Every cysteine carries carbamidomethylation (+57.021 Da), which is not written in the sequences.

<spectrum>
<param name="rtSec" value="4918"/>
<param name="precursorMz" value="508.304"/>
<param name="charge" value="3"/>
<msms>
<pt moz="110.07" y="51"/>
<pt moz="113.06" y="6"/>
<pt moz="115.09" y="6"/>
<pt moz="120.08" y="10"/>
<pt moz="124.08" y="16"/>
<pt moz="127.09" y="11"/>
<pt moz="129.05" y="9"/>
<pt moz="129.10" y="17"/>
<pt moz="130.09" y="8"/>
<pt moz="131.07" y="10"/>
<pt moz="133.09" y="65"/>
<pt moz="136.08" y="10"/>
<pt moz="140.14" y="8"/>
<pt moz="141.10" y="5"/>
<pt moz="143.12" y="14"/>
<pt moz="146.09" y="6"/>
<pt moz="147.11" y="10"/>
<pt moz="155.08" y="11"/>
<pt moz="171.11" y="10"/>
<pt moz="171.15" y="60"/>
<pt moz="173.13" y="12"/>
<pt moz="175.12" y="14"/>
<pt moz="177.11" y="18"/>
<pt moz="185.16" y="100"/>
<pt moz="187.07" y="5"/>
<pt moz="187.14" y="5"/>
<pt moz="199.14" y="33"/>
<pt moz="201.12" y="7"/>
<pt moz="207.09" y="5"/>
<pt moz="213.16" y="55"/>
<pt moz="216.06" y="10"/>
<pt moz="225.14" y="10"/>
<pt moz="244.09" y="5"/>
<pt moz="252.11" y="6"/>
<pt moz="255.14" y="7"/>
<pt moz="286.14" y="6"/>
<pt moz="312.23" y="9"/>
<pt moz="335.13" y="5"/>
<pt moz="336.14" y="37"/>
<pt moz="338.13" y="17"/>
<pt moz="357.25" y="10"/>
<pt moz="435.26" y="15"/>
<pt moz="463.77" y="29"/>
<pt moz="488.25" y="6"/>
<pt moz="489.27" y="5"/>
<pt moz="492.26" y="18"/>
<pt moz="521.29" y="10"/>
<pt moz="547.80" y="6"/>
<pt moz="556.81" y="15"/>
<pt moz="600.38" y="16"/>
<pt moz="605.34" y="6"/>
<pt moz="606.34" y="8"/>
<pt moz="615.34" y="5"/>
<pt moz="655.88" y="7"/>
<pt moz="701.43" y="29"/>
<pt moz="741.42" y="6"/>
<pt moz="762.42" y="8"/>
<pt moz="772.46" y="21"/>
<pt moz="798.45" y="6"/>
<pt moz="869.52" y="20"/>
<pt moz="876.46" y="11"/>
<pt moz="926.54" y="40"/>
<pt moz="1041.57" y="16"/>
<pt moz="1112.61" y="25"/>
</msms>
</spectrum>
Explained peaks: 147.11 is y1 +K, 357.25 is y3 +PL, 600.38 is y5 +SR, 701.43 is y6 +T, 772.46 is y7 +A, 869.52 is y8 +P, 435.26 is y8++, 926.54 is y9 +G, 463.77 is y9++, 1041.57 is y10 +D, 521.29 is y10++, 1112.61 is y11 +A, 556.81 is y11++, 606.34 is y12++ +V, 655.88 is y13++ +V, 213.16 is b2 +LV, 312.23 is b3 +V, 129.10 is y1-H2O, 130.09 is y1-NH3, 547.80 is y11-H2O++, 185.16 is a2, 127.09 is int GP-CO, 143.12 is int VA-CO, 155.08 is int GP, 171.11 is int VA, 171.15 is int VV-CO, 187.07 is int AD, 199.14 is int VV, 244.09 is int ADG, 286.14 is int VAD
Assignment: LVVVADGPATSRPLK - 99%
Chemical formula: C68H119N19O20; Monoisotopic mass: 1521.8879 Da; Intensity explained: 59%; Bonds covered: 11 of 14; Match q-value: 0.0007; From protein: Anti-sigma factor antagonist (MSMEG_6127, A0R5B0); Residues: 82-96; Residues whose order the peaks leave open: L1-V2, S11-R12, P13-L14

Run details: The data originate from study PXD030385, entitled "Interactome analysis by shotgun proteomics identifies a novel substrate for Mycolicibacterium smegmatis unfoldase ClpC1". Derived from Mycolicibacterium smegmatis MC2 155. Conditions of this sample: strain: MC2155; treatment: anti-FLAG co-immunoprecipitation. Digestion was done with trypsin. Source instrument: Q Exactive.